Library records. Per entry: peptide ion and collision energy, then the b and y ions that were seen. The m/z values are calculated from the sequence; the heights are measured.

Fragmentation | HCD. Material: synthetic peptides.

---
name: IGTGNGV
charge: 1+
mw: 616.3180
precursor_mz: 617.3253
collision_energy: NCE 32
peakList:
- [118.086, 8, "y1+"]
- [171.113, 49, "b2+"]
- [175.108, 41, "y2+"]
- [272.160, 44, "b3+"]
- [289.151, 85, "y3+"]
- [329.182, 27, "b4+"]
- [346.172, 22, "y4+"]
- [443.225, 73, "b5+"]
- [447.220, 100, "y5+"]
- [500.246, 44, "b6+"]
- [504.241, 78, "y6+"]

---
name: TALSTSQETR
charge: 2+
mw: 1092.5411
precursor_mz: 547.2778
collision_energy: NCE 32
peakList:
- [173.092, 57, "b2+"]
- [175.119, 5, "y1+"]
- [276.167, 10, "y2+"]
- [286.176, 12, "b3+"]
- [361.177, 3, "y6++"]
- [373.208, 5, "b4+"]
- [405.209, 5, "y3+"]
- [461.235, 11, "y8++"]
- [533.268, 10, "y4+"]
- [620.300, 38, "y5+"]
- [689.346, 5, "b7+"]
- [721.348, 58, "y6+"]
- [808.380, 100, "y7+"]
- [921.464, 45, "y8+"]
- [992.501, 3, "y9+"]

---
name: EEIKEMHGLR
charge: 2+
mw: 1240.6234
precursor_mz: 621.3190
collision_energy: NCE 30
peakList:
- [175.119, 20, "y1+"]
- [259.092, 57, "b2+"]
- [345.224, 20, "y3+"]
- [372.177, 5, "b3+"]
- [435.734, 50, "y7++"]
- [482.283, 32, "y4+"]
- [492.276, 78, "y8++"]
- [556.798, 6, "y9++"]
- [613.324, 47, "y5+"]
- [742.366, 100, "y6+"]
- [870.461, 68, "y7+"]
- [897.413, 5, "b7+"]
- [983.545, 22, "y8+"]

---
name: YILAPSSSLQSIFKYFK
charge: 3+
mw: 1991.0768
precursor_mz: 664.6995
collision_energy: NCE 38
peakList:
- [147.113, 23, "y1+"]
- [277.155, 100, "b2+"]
- [294.181, 33, "y2+"]
- [390.239, 19, "b3+"]
- [457.245, 34, "y3+"]
- [461.276, 3, "b4+"]
- [585.340, 21, "y4+"]
- [587.337, 5, "y9++"]
- [630.853, 2, "y10++"]
- [674.369, 7, "y11++"]
- [717.885, 8, "y12++"]
- [732.408, 29, "y5+"]
- [766.411, 31, "y13++"]
- [801.930, 4, "y14++"]
- [845.492, 9, "y6+"]
- [932.509, 27, "b9+"]
- [1060.583, 16, "y8+"]
- [1173.667, 8, "y9+"]
- [1260.699, 8, "y10+"]
- [1347.731, 8, "y11+"]
- [1434.763, 12, "y12+"]
- [1531.816, 4, "y13+"]

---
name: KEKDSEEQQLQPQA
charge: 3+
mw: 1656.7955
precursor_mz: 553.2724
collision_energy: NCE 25
peakList:
- [218.114, 3, "y2+"]
- [315.166, 41, "y3+"]
- [443.225, 1, "y4+"]
- [551.754, 7, "b9++"]
- [608.296, 13, "b10++"]
- [672.326, 100, "b11++"]
- [720.852, 5, "b12++"]
- [784.881, 5, "b13++"]